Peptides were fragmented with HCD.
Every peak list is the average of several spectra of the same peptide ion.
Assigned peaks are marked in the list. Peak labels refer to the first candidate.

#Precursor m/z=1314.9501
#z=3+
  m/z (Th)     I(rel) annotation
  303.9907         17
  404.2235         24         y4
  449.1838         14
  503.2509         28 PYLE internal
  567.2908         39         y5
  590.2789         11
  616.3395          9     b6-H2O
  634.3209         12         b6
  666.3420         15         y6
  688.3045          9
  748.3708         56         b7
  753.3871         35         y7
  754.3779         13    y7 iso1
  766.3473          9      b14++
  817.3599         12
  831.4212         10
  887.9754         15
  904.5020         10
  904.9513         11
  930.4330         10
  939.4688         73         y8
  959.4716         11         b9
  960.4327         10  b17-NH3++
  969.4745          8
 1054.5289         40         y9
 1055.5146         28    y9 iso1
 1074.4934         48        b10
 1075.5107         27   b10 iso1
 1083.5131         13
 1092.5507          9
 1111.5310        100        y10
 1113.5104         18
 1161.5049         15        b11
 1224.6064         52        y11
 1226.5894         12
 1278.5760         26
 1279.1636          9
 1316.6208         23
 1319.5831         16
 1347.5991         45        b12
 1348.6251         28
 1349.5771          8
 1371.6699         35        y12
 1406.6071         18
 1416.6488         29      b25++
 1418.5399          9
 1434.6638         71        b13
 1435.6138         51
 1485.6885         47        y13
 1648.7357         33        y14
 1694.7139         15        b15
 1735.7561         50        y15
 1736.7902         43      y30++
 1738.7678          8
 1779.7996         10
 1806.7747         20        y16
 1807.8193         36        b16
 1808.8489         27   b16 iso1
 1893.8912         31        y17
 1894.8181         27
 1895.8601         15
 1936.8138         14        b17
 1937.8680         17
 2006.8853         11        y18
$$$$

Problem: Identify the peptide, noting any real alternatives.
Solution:
1. SGLRGYNPNDSWSPYLELSASYNFLGDWSVYGTAR | almost certain, 99%

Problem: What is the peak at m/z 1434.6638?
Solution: The peak at m/z 1434.6638 belongs to b13, i.e. the first 13 residues (SGLRGYNPNDSWS), charge 1+.

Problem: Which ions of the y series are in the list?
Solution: y4, y5, y6, y7, y8, y9, y10, y11, y12, y13, y14, y15, y16, y17, y18 and y30.

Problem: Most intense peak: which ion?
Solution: m/z 1111.5310 = y10; the last 10 residues (GDWSVYGTAR), charge 1+.

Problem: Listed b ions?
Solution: b6, b7, b9, b10, b11, b12, b13, b14, b15, b16, b17 and b25.